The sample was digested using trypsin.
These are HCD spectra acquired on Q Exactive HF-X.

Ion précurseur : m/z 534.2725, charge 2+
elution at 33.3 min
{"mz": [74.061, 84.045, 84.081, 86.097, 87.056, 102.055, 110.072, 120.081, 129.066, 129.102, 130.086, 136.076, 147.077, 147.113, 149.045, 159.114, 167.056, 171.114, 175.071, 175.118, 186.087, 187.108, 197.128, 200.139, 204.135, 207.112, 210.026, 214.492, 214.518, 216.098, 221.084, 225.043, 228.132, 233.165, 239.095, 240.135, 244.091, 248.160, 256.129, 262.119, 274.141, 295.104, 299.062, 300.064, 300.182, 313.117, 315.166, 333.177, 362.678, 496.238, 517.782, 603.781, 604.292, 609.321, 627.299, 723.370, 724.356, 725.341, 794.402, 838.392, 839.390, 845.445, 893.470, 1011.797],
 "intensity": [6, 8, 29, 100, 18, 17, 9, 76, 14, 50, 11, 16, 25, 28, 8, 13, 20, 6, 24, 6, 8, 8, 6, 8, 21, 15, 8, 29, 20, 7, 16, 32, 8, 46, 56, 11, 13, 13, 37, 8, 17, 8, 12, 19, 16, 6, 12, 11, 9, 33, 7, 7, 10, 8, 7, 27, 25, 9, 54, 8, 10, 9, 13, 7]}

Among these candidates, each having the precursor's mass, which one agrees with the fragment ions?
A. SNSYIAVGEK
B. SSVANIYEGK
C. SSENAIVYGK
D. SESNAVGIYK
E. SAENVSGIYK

B: SSVANIYEGK.

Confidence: very high
Peak assignments:
| m/z | ion |
|---|---|
| 84.05 | imm E-H2O |
| 84.08 | imm K-NH3 |
| 86.10 | imm L/I |
| 87.06 | imm N |
| 102.06 | imm E |
| 129.10 | y1-H2O |
| 130.09 | y1-NH3 |
| 136.08 | imm Y |
| 147.08 | a2 |
| 147.11 | y1 |
| 175.07 | b2 |
| 187.11 | y2-NH3 |
| 204.14 | y2 |
| 256.13 | b3-H2O |
| 274.14 | b3 |
| 315.17 | y3-H2O |
| 333.18 | y3 |
| 496.24 | y4 |
| 609.32 | y5 |
| 723.37 | y6 |
| 794.40 | y7 |
| 893.47 | y8 |